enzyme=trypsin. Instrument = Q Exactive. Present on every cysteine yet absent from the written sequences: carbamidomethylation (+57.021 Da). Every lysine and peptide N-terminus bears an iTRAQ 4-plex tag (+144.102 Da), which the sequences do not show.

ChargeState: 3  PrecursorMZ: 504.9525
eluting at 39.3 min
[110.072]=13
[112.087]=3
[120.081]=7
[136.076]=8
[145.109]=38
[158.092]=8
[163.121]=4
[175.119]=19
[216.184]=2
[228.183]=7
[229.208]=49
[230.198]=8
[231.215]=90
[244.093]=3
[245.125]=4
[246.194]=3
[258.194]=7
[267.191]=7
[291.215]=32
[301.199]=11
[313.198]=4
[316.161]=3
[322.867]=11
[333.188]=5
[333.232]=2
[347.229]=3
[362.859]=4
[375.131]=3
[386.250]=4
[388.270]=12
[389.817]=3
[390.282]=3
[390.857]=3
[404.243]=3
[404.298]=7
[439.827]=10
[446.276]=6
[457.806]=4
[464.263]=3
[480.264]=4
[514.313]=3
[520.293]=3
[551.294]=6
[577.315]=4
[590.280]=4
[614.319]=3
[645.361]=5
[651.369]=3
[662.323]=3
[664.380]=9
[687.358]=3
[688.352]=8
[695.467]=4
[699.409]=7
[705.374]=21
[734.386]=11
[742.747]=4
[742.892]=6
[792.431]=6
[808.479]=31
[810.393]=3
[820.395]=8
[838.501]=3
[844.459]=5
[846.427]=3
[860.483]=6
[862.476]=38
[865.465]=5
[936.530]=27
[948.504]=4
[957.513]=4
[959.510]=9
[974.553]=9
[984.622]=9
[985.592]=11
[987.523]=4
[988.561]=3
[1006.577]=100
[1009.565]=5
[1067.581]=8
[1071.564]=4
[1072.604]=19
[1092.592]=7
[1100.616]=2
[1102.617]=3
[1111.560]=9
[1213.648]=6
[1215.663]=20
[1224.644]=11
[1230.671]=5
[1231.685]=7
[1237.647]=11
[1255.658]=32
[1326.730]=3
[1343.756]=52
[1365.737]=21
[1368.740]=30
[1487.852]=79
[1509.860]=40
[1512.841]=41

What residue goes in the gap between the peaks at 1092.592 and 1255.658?
The distance between the peaks is 163.066, which fits the residue mass of tyrosine (Y), 163.063.

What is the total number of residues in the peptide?
Number of residues: 10.

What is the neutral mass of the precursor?
The neutral mass is 1511.836 Da, from (m/z − 1.00728) × 3.

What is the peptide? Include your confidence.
{"IYKDQMIASR": "secure"}

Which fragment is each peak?
112.087: R-NH3 immonium | 136.076: Y immonium | 145.109: tag ion | 158.092: y1-NH3 | 175.119: y1 | 230.198: a1 | 245.125: y2-NH3 | 258.194: b1 | 316.161: y3-NH3 | 333.188: y3 | 347.229: b3^2 | 446.276: y4 | 577.315: y5 | 687.358: y6-H2O | 688.352: y6-NH3 | 705.374: y6 | 808.479: b4 | 820.395: y7 | 936.530: b5 | 1067.581: b6 | 1092.592: y8 | 1237.647: y9-H2O | 1255.658: y9 | 1512.841: p